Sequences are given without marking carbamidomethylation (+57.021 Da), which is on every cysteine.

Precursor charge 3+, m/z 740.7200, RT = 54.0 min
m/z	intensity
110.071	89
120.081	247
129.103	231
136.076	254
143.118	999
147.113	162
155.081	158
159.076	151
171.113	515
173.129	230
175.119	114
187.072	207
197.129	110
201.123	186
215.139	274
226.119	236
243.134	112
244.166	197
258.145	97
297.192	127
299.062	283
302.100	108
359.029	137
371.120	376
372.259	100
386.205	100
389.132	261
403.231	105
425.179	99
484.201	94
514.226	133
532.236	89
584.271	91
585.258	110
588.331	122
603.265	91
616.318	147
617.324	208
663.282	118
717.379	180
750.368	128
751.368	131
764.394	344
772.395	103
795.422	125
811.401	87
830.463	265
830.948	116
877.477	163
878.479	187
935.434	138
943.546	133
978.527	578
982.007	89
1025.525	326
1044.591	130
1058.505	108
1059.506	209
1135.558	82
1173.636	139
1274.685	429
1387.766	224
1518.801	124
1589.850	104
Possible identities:
1. AVSGGSTAAMITETIIETDKPK - 99%
Formula: C94H162N24O35S
Error: +1.2 ppm
Explained intensity: 40%
From protein: Coatomer subunit delta (ARCN1, P48444)
Position in protein: 190-211
Observed mass: 2219.138 Da
Order not shown by the fragments: A1-V2, G4-T7, T18-D19
Peak labels:
147.11: y1
244.17: y2
372.26: y3
588.33: y5
717.38: y6
830.46: y7
943.55: y8
1044.59: y9
1173.64: y10
1274.69: y11
1387.77: y12
1518.80: y13
1589.85: y14
795.42: y14++
830.95: y15++
982.01: y19++
1025.53: y20++
171.11: b2
258.15: b3
129.10: y1-H2O
143.12: a2

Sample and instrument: Species sampled: Homo sapiens. The experiment used HCD for fragmentation.